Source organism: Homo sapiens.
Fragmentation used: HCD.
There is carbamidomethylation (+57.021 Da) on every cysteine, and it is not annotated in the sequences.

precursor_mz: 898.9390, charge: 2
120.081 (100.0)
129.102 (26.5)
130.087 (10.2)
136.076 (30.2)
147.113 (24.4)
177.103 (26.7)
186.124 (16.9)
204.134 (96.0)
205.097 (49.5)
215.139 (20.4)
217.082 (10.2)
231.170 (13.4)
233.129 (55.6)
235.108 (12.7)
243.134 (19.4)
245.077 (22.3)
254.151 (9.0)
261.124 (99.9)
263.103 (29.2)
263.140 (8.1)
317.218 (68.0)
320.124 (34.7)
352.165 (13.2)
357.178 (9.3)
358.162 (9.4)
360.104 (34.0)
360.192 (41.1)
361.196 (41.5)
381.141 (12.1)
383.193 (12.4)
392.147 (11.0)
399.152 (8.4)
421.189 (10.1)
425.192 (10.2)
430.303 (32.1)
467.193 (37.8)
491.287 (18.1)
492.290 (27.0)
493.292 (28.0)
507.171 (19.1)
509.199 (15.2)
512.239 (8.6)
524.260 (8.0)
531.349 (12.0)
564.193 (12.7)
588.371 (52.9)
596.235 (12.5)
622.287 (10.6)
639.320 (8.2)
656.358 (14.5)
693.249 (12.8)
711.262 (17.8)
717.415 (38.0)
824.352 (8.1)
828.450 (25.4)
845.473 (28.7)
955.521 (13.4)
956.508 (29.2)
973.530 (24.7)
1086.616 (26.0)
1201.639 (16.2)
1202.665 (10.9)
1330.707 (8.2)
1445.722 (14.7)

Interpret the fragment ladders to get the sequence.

The neutral mass calculated from the precursor m/z 898.9390 and charge 2+ is 1795.863 Da.

Stepping through the y ions from the C-terminus, beginning from water plus a proton (19.018):
y1 147.113: +128.095 = K
y2 204.134: +57.021 = G
y3 317.218: +113.084 = L/I
y4 430.303: +113.085 = L/I
y5 531.349: +101.046 = T
y6 588.371: +57.022 = G
y7 717.415: +129.044 = E
y8 845.473: +128.058 = Q
y9 973.530: +128.057 = Q
y10 1086.616: +113.086 = L/I
y11 1201.639: +115.023 = D
y13 1445.722: +244.083 = possibly D + E, or M(+15.99) + P (order not shown)
Gap between the last y ion and the whole peptide (MH+): 351.15 = an open gap

The b series goes from the N-terminus, and its starting value is a proton (1.007):
b2 205.097: +204.090 = possibly F + G (order not shown)
b3 352.165: +147.068 = F
b4 467.193: +115.028 = D
b5 596.235: +129.042 = E
b6 711.262: +115.027 = D
b7 824.352: +113.090 = L/I

From these steps alone: [204.090]FDEDLQQEGTLLGK. Any L could be I.

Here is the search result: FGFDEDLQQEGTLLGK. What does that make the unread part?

FG weighs 204.090, for the gap of 204.090.
Whole peptide: calculated 1795.863 Da, measured 1795.863.

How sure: confident, 99%
Fragment assignments: 147.113 [y1], 204.134 [y2], 317.218 [y3], 430.303 [y4], 531.349 [y5], 588.371 [y6], 717.415 [y7], 845.473 [y8], 973.530 [y9], 1086.616 [y10], 1201.639 [y11], 1445.722 [y13], 205.097 [b2], 352.165 [b3], 467.193 [b4], 596.235 [b5], 711.262 [b6], 824.352 [b7], 129.102 [y1-H2O], 130.087 [y1-NH3], 186.124 [y2-H2O], 828.450 [y8-NH3], 955.521 [y9-H2O], 956.508 [y9-NH3], 693.249 [b6-H2O], 177.103 [a2], 215.139 [int(TL)], 217.082 [int(DE-CO)], 235.108 [int(FD-CO)], 245.077 [int(DE)], 263.103 [int(FD)], 320.124 [int(GFD)], 357.178 [int(DLQ)], 358.162 [int(EDL)], 360.104 [int(DED)], 392.147 [int(FDE)], 507.171 [int(FDED)], 120.081 [imm F]